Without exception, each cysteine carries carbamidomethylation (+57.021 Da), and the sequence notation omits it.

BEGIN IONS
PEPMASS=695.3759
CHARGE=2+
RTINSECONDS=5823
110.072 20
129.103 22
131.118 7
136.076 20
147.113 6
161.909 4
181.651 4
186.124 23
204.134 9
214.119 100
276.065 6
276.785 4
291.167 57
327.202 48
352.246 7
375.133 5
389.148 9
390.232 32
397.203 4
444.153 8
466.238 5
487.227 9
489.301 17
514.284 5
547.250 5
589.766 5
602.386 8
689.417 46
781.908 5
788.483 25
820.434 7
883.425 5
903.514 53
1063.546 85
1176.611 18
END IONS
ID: (+43.01)-GILCDVSIVVSGK [99%]
PTMs: carbamylation on the N-terminus
Elemental formula: C59H104N16O20S
Monoisotopic mass: 1388.7334 Da
Matched intensity: 84%
Backbone bonds with an ion: 11 of 12
Precursor neutral mass: 1388.737 Da
Peak annotations:
b(2)	214.119
y(10)	1063.546
y(3)	291.167
y(9)	903.514
b(3)	327.202
y(7)	689.417
y(4)	390.232
y(8)	788.483
a(2)	186.124
y(1)-H2O	129.103
y(11)	1176.611
y(5)	489.301
internal LCD	389.148
b(4)	487.227
y(2)	204.134
y(6)	602.386
internal CD	276.065
y(1)	147.113
b(8)-H2O	883.425
internal CDV	375.133

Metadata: Sample: Homo sapiens. Conditions of this sample: strain: U2OS; treatment: hydroxyurea; time: 2 h; extract: His10-SUMO-2 conjugate purification (denaturing). Enzyme used for proteolysis: trypsin. Dissociation method: HCD.